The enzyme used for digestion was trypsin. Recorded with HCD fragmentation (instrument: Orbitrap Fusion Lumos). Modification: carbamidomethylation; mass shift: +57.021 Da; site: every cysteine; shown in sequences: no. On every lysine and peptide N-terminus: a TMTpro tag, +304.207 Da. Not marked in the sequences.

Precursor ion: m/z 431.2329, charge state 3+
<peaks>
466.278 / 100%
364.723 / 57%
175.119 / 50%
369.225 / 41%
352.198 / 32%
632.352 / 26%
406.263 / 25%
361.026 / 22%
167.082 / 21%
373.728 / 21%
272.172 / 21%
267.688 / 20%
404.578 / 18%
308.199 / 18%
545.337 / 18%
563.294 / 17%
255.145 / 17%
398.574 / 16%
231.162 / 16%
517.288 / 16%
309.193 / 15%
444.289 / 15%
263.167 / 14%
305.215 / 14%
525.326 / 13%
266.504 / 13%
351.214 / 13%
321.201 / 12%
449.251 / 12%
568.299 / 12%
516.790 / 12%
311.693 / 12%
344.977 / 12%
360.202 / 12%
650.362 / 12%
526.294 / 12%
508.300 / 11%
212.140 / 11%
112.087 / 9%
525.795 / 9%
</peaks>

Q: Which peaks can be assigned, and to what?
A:
175.12 → y1
272.17 → y2
369.23 → y3
466.28 → y4
231.16 → b1++
255.15 → y2-NH3
351.21 → y3-H2O
352.20 → y3-NH3
449.25 → y4-NH3
632.35 → y6-H3PO4
545.34 → b2-NH3
364.72 → b4-H3PO4++
398.57 → parent-H3PO4+++
112.09 → immonium R-NH3
305.22 → whole tag

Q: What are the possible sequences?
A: RTPS[Phospho]PPPR - 85%; RT[Phospho]PSPPPR - 15%
The fragments leave the site open.

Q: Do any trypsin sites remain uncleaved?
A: 1 (after R1).

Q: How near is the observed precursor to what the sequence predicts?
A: Calculation gives m/z 431.2330, hence an error of -0.1 ppm.